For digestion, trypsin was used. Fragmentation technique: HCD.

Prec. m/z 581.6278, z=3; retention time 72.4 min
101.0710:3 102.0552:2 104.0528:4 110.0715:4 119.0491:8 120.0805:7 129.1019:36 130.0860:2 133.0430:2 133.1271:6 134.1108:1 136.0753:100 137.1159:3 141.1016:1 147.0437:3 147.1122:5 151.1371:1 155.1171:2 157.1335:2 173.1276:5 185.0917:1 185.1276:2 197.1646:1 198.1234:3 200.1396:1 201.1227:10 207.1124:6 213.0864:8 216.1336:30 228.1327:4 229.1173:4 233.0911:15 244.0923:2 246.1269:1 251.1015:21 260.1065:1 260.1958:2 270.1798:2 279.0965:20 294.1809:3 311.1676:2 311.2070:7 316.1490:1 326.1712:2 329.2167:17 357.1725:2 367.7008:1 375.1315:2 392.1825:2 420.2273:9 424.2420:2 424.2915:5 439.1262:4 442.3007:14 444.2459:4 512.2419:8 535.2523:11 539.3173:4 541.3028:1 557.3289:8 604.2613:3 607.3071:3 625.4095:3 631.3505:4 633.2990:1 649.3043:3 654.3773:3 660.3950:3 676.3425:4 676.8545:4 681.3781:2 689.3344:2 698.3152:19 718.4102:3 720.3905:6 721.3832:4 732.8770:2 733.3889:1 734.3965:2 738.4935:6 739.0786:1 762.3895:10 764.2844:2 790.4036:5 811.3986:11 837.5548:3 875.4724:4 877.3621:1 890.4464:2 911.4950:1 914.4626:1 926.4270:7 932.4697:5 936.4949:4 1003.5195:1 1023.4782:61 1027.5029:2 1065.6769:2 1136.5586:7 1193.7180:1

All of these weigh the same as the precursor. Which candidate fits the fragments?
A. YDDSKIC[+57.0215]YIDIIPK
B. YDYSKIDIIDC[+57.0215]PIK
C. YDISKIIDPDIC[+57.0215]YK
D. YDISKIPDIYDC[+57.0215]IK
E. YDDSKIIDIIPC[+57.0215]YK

YDISKIPDIYDC[+57.0215]IK, option D.

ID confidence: 0.99
Marked peaks: 136.08 Y immonium, 1023.48 y8, 129.10 y1-H2O, 216.13 internal SK, 251.10 a2, 279.10 b2, 698.32 y5, 329.22 internal ISK, 442.30 internal ISKI, 535.25 y4, 811.40 y6, 201.12 internal IS, 420.23 y3, 512.24 y8++, 213.09 internal PD, 926.43 y7, 1136.56 y9, 311.21 internal ISK-H2O, 720.39 b6, 147.11 y1, 173.13 internal IS-CO, 790.40 y13++, 932.47 b8, 229.12 internal DI, 444.25 internal DISK, 676.34 y11++, 439.13 internal YDC[+57.0215], 607.31 b5, 604.26 internal PDIYD, 198.12 internal SK-H2O, 764.28 internal PDIYDC[+57.0215], 133.04 C(cam) immonium, 130.09 y1-NH3, 326.17 internal IPD, 260.20 y2, 392.18 b3, 316.15 internal DIS, 185.09 internal PD-CO, 914.46 b8-H2O